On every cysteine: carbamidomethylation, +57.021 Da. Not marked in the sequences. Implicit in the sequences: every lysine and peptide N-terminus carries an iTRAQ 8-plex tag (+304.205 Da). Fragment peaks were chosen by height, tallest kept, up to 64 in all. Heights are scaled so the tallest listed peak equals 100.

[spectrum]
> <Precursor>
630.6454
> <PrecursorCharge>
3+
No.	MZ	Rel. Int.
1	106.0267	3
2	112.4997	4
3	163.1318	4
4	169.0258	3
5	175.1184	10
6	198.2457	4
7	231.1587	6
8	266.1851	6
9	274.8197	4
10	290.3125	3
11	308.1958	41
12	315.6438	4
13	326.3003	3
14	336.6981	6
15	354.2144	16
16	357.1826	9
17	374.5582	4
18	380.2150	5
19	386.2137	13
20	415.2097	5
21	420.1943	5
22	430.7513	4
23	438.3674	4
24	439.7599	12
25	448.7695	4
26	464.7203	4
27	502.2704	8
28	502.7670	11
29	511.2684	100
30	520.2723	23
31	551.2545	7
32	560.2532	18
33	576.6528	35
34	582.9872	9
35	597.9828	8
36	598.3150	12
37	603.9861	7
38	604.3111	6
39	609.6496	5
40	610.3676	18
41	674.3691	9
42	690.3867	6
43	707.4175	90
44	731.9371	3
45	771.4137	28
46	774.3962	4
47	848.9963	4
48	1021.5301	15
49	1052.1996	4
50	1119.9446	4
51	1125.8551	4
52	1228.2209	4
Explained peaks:
  511.2684 b(7)-H3PO4 2+
  707.4175 y(7)-CH4SO
  308.1958 b(3)-H3PO4 2+
  771.4137 y(7)
  560.2532 b(7) 2+
  610.3676 y(6)-CH4SO
  354.2144 y(7)-CH4SO 2+
  1021.5301 b(7)-H3PO4
  386.2137 y(7) 2+
  598.3150 parent-H3PO4 3+ 13C
  175.1184 y(1)
  674.3691 y(6)
  357.1826 b(3) 2+
  597.9828 parent-H3PO4 3+
  551.2545 b(7)-H2O 2+
  231.1587 b(1) 2+
  336.6981 b(4)-H3PO4 2+
  420.1943 b(5)-H2O 2+
  380.2150 b(5)-H3PO4 2+
Leading candidate: RAT[Phospho]GSFDPPVM[Oxidation]GVR (prob. 90%); or RAT[Phospho]GSFDPP[Oxidation]VMGVR (prob. 5%)
Calculated monoisotopic mass: 1888.9173 Da | Precursor error: -1.6 ppm | Share of listed intensity explained: 66% | Neutral mass: 1888.914 Da

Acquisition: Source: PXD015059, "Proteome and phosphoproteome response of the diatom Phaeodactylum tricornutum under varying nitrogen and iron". Sample from Phaeodactylum tricornutum. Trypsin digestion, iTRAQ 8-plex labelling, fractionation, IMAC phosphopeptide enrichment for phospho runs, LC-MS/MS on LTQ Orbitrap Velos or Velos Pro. Conditions of this sample: material: cells; fraction: fraction 2. MS instrument: LTQ Orbitrap Velos.